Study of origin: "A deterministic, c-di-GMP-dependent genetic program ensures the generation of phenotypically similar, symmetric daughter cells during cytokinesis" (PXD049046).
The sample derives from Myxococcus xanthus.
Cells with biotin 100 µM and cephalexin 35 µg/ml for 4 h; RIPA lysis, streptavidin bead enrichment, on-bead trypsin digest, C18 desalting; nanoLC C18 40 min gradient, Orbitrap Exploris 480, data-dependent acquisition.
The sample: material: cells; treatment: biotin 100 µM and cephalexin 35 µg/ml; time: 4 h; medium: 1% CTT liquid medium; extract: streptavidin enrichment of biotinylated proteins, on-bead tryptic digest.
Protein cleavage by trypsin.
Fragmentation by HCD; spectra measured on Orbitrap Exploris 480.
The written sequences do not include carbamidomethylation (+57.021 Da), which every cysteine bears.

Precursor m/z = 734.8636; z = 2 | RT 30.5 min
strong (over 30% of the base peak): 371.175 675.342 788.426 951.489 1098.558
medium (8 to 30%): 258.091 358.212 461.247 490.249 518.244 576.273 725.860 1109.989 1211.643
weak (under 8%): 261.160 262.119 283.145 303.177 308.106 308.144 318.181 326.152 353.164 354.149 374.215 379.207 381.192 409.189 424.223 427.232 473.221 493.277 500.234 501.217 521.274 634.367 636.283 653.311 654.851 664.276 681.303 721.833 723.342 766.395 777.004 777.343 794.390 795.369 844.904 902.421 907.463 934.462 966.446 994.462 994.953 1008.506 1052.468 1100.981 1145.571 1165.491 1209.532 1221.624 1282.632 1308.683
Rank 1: CPLFYLVDSAGAR (99%)
Mods: only the fixed ones; Share of listed intensity explained: 80%; Bond coverage: 10 of 12; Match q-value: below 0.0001; Order not fixed by the main ion series: G11-R13
Marked peaks: b2 258.091 | internal LF 261.160 | y3 303.177 | b3-H2O 353.164 | internal PLF 358.212 | b3 371.175 | y4 374.215 | internal LFY 424.223 | y5 461.247 | a4 490.249 | b4-H2O 500.234 | b4 518.244 | internal PLFY 521.274 | y6 576.273 | a5 653.311 | y12^2 654.851 | y7 675.342 | b5 681.303 | precursor-H2O^2 725.860 | a6 766.395 | y8 788.426 | b6 794.390 | y9-NH3 934.462 | y9 951.489 | y10 1098.558 | y11 1211.643 | y12 1308.683
Likely also present: GFGFIAQDDGGADVFCHHTAIQTDGFR [z=4] - b3 262.119 | y3 379.207 | b4 409.189 | y6 723.342 | y8 907.463 | y9 1008.506 | y10 1145.571 | y11 1282.632